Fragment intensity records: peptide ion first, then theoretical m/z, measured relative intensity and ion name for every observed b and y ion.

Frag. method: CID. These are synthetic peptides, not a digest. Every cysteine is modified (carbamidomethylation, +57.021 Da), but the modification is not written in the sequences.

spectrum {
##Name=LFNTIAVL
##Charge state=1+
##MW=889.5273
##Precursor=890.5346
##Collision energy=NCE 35
M/Z          Height       Ion
375.203      28           b3+
476.250      83           b4+
589.334      444          b5+
630.382      28           y6+
660.372      444          b6+
759.440      1000         b7+
777.451      56           y7+
}

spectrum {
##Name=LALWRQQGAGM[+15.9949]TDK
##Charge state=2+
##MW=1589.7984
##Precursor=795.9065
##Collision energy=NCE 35
M/Z          Height       Ion
567.244      200          y5+
638.281      200          y6+
640.393      400          b5+
647.304      400          y11++
665.340      200          b12++
695.303      600          y7+
703.846      600          y12++
722.854      200          b13++
768.452      1000         b6+
896.510      800          b7+
953.532      200          b8+
1024.569     800          b9+
1081.590     200          b10+
1444.700     400          b13+
}

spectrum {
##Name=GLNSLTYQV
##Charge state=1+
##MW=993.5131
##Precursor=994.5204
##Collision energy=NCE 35
M/Z          Height       Ion
372.188      25           b4+
409.208      38           y3+
485.272      125          b5+
510.256      125          y4+
586.320      262          b6+
623.340      62           y5+
710.372      75           y6+
749.383      775          b7+
824.415      150          y7+
877.441      1000         b8+
}

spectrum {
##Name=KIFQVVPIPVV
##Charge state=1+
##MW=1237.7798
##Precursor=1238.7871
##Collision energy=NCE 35
M/Z          Height       Ion
389.255      10           b3+
517.313      10           b4+
524.344      40           y5+
616.382      60           b5+
623.413      30           y6+
715.450      670          b6+
812.503      60           b7+
925.587      1000         b8+
997.608      20           y9+
1022.640     30           b9+
1121.708     510          b10+
}

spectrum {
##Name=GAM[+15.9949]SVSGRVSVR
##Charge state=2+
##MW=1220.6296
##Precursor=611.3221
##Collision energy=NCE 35
M/Z          Height       Ion
175.119      210          y1+
274.187      145          y2+
276.101      81           b3+
337.209      161          y6++
361.219      274          y3+
363.133      145          b4+
380.725      81           y7++
430.259      226          y8++
431.216      65           b9++
460.288      403          y4+
462.202      97           b5+
473.775      936          y9++
474.732      323          b10++
524.266      129          b11++
547.293      403          y10++
549.234      145          b6+
582.811      145          y11++
616.389      16           y5+
673.410      97           y6+
760.442      226          y7+
762.356      177          b8+
859.511      65           y8+
861.425      194          b9+
946.543      194          y9+
948.457      145          b10+
1047.525     1000         b11+
1093.578     839          y10+
}

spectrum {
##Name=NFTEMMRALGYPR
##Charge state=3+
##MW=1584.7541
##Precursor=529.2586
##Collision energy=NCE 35
M/Z          Height       Ion
175.119      20           y1+
262.119      130          b2+
303.174      10           y5++
363.166      20           b3+
416.743      20           y7++
435.235      40           y3+
455.699      20           b7++
482.263      30           y8++
491.218      80           b8++
492.209      160          b4+
547.784      150          y9++
576.270      40           b10++
605.341      20           y5+
612.305      190          y10++
662.829      1000         y11++
676.378      30           y6+
706.328      20           b12++
736.363      40           y12++
981.428      20           b8+
}